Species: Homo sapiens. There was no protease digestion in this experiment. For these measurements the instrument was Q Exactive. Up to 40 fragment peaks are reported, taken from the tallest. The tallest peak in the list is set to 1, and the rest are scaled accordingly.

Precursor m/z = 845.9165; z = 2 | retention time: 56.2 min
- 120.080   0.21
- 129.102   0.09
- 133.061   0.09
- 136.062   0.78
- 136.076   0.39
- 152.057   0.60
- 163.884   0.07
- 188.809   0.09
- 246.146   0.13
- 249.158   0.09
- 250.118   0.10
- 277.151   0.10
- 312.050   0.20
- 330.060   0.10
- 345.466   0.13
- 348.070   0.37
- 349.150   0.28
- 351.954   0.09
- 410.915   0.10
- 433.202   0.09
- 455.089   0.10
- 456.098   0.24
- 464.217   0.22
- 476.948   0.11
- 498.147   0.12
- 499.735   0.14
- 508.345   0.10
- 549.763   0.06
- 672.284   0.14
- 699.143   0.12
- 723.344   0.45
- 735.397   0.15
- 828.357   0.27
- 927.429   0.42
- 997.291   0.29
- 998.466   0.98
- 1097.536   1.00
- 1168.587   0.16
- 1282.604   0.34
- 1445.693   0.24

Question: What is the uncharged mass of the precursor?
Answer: Result 1689.818 Da; calc: (m/z − 1.00728) × 2.

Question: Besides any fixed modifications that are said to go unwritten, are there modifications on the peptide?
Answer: No, there is none to report.

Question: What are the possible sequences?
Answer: HVDFSQNVAVANYIN
Reliability: 99%

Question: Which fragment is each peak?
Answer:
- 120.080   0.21 imm. F
- 129.102   0.09 ?
- 133.061   0.09 y1
- 136.062   0.78 ?
- 136.076   0.39 imm. Y
- 152.057   0.60 ?
- 163.884   0.07 ?
- 188.809   0.09 ?
- 246.146   0.13 y2
- 249.158   0.09 internal YI-CO
- 250.118   0.10 ?
- 277.151   0.10 internal YI
- 312.050   0.20 ?
- 330.060   0.10 ?
- 345.466   0.13 ?
- 348.070   0.37 ?
- 349.150   0.28 internal ANY
- 351.954   0.09 ?
- 410.915   0.10 ?
- 433.202   0.09 ?
- 455.089   0.10 ?
- 456.098   0.24 ?
- 464.217   0.22 b8²⁺
- 476.948   0.11 ?
- 498.147   0.12 ?
- 499.735   0.14 b9²⁺
- 508.345   0.10 ?
- 549.763   0.06 ?
- 672.284   0.14 ?
- 699.143   0.12 ?
- 723.344   0.45 b13²⁺
- 735.397   0.15 ?
- 828.357   0.27 b7
- 927.429   0.42 b8
- 997.291   0.29 ?
- 998.466   0.98 b9
- 1097.536   1.00 b10
- 1168.587   0.16 b11
- 1282.604   0.34 b12
- 1445.693   0.24 b13

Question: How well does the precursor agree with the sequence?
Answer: With a calculated m/z of 845.9128, the error comes to +4.4 ppm.

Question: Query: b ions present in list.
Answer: b7, b8, b9, b10, b11, b12 and b13.

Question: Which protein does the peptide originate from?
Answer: Neuroserpin (SERPINI1, Q99574), residues 138 to 152.